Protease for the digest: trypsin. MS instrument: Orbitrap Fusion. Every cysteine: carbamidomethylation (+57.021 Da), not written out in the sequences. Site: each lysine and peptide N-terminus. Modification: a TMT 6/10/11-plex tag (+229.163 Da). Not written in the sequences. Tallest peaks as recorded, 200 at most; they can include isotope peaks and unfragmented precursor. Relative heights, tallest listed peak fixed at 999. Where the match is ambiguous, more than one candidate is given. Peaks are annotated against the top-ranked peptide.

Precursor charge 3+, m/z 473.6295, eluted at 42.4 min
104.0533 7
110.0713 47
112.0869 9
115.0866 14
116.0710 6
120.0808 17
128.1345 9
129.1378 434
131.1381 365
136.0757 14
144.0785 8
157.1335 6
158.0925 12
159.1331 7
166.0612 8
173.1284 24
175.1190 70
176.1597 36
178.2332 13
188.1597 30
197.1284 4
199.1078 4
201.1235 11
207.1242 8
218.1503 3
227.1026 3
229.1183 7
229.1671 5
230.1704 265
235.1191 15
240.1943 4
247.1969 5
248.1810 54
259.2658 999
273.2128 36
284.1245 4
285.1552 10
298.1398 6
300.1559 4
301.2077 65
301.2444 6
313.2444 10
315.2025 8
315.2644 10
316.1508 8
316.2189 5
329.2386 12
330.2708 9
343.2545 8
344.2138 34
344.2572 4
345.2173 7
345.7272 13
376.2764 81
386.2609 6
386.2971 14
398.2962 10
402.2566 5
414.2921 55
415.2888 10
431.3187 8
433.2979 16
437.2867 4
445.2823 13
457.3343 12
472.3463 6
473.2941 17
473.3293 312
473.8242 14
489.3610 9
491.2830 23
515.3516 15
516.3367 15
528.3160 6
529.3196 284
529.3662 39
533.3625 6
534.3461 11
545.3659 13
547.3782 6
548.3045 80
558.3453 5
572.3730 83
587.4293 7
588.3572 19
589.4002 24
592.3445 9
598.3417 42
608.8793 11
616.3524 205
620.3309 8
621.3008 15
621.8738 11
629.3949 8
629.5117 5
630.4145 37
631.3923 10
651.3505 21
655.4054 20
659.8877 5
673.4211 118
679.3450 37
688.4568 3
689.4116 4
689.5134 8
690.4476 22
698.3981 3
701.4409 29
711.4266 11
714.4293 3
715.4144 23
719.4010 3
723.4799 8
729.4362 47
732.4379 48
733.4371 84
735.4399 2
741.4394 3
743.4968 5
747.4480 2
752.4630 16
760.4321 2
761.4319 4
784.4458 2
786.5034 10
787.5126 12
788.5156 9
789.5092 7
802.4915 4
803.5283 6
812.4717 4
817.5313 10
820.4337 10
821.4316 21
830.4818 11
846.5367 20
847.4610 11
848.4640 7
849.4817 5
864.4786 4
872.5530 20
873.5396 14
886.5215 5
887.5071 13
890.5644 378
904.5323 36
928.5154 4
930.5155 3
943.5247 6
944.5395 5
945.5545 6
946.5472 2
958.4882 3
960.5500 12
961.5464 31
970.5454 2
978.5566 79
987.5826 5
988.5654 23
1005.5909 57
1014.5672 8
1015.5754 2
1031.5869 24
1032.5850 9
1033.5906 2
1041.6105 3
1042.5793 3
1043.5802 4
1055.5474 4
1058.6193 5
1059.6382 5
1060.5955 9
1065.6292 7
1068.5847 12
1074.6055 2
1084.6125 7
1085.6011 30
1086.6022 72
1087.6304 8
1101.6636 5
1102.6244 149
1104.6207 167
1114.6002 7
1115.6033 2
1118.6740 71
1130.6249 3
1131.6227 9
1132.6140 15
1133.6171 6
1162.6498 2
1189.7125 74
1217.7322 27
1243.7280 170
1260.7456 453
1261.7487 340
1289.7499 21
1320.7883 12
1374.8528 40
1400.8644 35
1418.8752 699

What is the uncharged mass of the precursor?
M = (m/z − 1.00728) × 3 = 1417.867 Da.

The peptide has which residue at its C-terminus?
R, that is, arginine.

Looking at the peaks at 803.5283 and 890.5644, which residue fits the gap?
Measured gap 87.0361 versus residue mass 87.0320: a match to serine (S).

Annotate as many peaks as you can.
1418.8752 precursor, 129.1378 reporter, 890.5644 y6, 131.1381 reporter, 529.3196 b3, 230.1704 tag ion, 616.3524 b4, 673.4211 y4-NH3, 572.3730 y3-NH3, 1118.6740 y8, 175.1190 y1, 301.2077 b1, 1005.5909 y7, 414.2921 b2, 729.4362 b5, 598.3417 b4-H2O, 273.2128 a1, 701.4409 a5, 589.4002 y3, 988.5654 y7-NH3, 690.4476 y4, 872.5530 y6-H2O, 588.3572 a4, 515.3516 y2-NH3, 516.3367 int TGK, 873.5396 y6-NH3, 386.2971 a2, 887.5071 b7, 345.7272 y4++, 158.0925 y1-NH3, 711.4266 b5-H2O, 830.4818 b6, 786.5034 y5-NH3, 112.0869 imm(R-NH3), 128.1345 reporter, 316.1508 int LN[Deamidated]S, 803.5283 y5, 298.1398 int LN[Deamidated]S-H2O, 987.5826 y7-H2O, 812.4717 b6-H2O, 802.4915 a6

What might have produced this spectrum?
ALN[Deamidated]SLTGKR 99%